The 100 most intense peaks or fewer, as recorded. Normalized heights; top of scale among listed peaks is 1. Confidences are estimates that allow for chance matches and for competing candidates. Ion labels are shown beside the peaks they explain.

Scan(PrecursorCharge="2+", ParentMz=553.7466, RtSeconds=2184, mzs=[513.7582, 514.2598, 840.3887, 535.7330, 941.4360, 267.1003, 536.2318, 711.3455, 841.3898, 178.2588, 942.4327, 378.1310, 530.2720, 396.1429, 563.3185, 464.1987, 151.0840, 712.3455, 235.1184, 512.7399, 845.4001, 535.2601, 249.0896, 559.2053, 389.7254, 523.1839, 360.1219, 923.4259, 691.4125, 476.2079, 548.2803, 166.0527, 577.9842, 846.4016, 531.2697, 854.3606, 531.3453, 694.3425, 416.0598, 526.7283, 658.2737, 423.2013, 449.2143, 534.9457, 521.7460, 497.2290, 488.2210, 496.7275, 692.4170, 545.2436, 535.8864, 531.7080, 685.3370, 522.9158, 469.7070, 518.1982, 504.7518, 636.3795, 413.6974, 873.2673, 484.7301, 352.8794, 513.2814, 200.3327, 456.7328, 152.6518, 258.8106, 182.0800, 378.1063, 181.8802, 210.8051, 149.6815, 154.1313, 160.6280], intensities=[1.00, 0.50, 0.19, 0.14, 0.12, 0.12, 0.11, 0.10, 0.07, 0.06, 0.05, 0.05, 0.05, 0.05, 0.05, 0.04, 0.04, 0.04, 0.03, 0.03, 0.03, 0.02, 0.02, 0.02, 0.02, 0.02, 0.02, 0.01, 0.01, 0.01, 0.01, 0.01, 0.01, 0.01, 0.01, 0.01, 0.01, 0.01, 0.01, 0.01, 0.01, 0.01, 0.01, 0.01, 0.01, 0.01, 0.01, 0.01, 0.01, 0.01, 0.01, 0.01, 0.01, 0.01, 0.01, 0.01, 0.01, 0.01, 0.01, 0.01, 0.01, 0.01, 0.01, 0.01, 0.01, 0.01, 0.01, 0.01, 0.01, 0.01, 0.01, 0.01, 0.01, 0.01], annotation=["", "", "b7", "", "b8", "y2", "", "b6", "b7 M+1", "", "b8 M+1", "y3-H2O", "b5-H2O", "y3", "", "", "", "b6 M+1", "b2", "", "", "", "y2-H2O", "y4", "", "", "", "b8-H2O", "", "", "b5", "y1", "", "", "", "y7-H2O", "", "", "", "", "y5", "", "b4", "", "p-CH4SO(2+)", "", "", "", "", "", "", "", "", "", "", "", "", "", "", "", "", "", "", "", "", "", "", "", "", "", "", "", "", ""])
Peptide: HPDVVYETM[Oxidation]
P(correct): 99%
Elemental formula: C48H71N11O17S
Calculated mass: 1105.4750 Da
Matched intensity: 29%
Bonds covered: 6 of 8
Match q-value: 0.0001
Protein: DCC-interacting protein 13-alpha (APPL1, Q9UKG1)
Location: 517-525
Taxon: Homo sapiens
Precursor neutral mass: 1105.479 Da

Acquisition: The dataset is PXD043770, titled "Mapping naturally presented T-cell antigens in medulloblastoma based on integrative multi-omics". The sample under study is from Homo sapiens. Sample details: material: brain tumor tissue; clinical group: medulloblastoma; extract: HLA class I immunoprecipitation (W6/32). The workflow contained no protease digestion step. Fragmentation: CID; instrument: Orbitrap Fusion Lumos.